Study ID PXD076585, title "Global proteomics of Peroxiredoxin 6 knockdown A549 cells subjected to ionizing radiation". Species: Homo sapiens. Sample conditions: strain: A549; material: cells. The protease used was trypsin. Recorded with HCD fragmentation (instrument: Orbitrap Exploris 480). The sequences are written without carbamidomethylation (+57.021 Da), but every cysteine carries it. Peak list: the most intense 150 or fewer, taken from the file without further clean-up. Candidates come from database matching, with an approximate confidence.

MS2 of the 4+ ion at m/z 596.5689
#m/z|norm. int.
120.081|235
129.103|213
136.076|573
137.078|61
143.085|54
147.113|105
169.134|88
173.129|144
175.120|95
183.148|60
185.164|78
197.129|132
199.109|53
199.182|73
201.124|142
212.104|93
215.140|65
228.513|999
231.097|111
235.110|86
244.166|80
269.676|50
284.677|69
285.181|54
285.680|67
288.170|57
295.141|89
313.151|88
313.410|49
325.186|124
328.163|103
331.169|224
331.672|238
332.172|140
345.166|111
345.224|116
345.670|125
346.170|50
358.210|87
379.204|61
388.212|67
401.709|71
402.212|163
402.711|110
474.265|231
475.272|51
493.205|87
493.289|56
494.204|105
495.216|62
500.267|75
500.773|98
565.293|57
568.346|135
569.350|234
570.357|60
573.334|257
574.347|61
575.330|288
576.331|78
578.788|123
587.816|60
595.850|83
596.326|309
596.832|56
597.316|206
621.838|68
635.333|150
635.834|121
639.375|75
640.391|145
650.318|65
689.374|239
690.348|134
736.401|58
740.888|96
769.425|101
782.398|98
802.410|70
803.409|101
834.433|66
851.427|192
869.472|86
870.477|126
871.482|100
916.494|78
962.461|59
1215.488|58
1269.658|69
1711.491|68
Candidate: KVIEDRDHYIPNTLNPVFGR, probability 90%
Modified residues: none; Chemical formula: C107H167N31O31; Theoretical neutral mass: 2382.2444 Da; Precursor error: +0.9 ppm; Matched intensity: 25%; Backbone bonds with an ion: 7 of 19; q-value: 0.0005; Protein: Myoferlin (MYOF, Q9NZM1); Position in protein: 1585-1604; Taxon: Homo sapiens; Stretches of unproven order: K1-Y9, P11-N12, T13-L14, P16-V17, F18-G19
What each peak is: 136.076 [Imm-Y] | 575.330 [y5] | 689.374 [y6] | 120.081 [Imm-F] | 635.333 [b10²⁺] | 325.186 [int IPN] | 578.788 [b9²⁺] | 635.834 [b10²⁺ iso1] | 500.773 [y9-NH3²⁺] | 782.398 [b13-H2O²⁺] | 740.888 [b12²⁺] | 175.120 [y1] | 295.141 [int PNT-H2O] | 313.151 [int PNT] | 576.331 [y5 iso1] | 500.267 [y9-H2O²⁺] | 1269.658 [b10] | 379.204 [y3] | 137.078 [Imm-Y iso1] | 288.170 [y5²⁺]